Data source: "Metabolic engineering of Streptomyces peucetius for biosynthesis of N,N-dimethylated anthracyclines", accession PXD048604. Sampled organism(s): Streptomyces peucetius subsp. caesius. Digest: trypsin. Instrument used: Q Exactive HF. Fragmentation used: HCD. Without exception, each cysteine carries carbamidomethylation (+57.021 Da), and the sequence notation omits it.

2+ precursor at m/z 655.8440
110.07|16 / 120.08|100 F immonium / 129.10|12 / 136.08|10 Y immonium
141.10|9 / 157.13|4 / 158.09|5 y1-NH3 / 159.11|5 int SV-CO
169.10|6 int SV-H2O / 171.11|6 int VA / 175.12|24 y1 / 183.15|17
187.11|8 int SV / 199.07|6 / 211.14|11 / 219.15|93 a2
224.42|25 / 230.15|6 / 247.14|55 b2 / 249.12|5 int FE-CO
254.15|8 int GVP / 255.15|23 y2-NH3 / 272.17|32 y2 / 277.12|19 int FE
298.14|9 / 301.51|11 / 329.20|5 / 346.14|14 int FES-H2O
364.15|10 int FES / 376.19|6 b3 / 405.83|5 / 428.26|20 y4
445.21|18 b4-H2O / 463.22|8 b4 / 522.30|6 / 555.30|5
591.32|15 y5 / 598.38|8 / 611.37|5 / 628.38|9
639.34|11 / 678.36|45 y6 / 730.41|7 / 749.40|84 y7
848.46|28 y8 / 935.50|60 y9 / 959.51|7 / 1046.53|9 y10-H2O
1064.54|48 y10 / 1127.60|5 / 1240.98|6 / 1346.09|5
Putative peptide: VFESVASYGVPR
Estimated confidence: confident, 99%
Theoretical neutral mass: 1309.6667 Da
Share of listed intensity explained: 78%
Cleavages seen: 9 of 11
Residues the ladder does not order: V1-F2, G9-V10